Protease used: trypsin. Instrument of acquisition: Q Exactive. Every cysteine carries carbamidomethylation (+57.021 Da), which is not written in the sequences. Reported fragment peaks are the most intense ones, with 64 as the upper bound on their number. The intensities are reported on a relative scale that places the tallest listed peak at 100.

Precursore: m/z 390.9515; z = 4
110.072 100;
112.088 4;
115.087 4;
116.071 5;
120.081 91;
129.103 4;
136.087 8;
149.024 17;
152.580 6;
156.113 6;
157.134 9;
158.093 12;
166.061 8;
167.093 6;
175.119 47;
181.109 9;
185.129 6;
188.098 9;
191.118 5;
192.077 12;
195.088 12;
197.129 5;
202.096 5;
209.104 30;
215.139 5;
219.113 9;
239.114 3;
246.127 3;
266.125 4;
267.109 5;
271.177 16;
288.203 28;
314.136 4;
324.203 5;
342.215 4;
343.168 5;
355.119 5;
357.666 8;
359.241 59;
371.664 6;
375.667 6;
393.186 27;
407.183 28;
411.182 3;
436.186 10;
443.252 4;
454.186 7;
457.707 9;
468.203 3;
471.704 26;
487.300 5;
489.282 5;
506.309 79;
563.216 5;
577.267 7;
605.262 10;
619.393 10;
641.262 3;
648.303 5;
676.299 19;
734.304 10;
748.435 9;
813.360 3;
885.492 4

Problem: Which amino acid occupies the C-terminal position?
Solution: Arginine, i.e. R.

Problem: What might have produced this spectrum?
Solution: {"AHGHCLHEIFALR": "99%"}

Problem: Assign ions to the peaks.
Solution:
110.072	immonium H
112.088	immonium R-NH3
120.081	immonium F
157.134	int(AL-CO)
158.093	y1-NH3
167.093	int(HG-CO)
175.119	y1
181.109	a2
185.129	int(AL)
191.118	int(FA-CO)
195.088	int(HG)
202.096	b4 2+
209.104	b2
219.113	int(FA)
239.114	int(HE-CO)
266.125	b3
267.109	int(HE)
271.177	y2-NH3
288.203	y2
342.215	y3-NH3
355.119	int(GHC)
359.241	y3
407.183	b7 2+
411.182	int(HCL)
443.252	y7 2+
468.203	int(GHCL)
471.704	b8 2+
489.282	y4-NH3
506.309	y4
563.216	b5
619.393	y5
648.303	a6
676.299	b6
748.435	y6
813.360	b7
885.492	y7

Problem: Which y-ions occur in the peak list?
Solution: y1, y2, y3, y4, y5, y6 and y7.